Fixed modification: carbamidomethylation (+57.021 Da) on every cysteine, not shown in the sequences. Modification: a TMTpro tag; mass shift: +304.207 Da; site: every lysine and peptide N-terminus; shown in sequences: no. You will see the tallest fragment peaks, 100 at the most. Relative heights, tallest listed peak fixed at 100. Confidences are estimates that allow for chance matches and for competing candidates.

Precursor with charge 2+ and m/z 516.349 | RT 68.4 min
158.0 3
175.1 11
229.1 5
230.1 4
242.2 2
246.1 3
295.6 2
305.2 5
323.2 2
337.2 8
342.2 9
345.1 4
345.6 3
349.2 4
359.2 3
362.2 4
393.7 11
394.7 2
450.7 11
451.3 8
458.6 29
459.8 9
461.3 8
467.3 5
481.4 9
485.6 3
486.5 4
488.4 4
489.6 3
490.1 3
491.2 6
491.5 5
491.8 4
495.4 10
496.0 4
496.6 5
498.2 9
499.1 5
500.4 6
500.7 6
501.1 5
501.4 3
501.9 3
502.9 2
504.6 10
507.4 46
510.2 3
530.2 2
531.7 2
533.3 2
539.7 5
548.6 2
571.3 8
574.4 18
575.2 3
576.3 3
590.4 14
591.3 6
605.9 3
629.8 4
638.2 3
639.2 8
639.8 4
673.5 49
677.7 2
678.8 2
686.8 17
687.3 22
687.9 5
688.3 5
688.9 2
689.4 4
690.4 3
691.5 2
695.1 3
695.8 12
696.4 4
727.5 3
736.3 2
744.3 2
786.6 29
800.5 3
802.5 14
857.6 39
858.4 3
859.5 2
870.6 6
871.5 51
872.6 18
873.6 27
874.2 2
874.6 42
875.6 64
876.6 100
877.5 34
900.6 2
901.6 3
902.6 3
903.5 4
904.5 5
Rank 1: GVLVLAR (0.99)
Formula: C41[13C]7H87N11[15N]2O11; Calculated monoisotopic mass: 1030.6824 Da; Explained intensity: 23%; Order not fixed by the main ion series: none
Fragment assignments:
b4	673.5
parent-H2O(2+)	507.4
b6	857.6
b5	786.6
b3	574.4
y1	175.1
y3-NH3	342.2
b2	461.3
y5	571.3
b1	362.2
y3	359.2
y2	246.1
b6 isotope	858.4

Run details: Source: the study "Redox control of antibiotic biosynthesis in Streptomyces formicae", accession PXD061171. The sample derives from Streptomyces formicae. Sample details: material: whole-cell biomass; medium: SFM agar; time: 5 days growth. Digestion protease: trypsin. Acquired on Orbitrap Eclipse with CID. Fragment masses are of low resolution, good to about 0.5 m/z.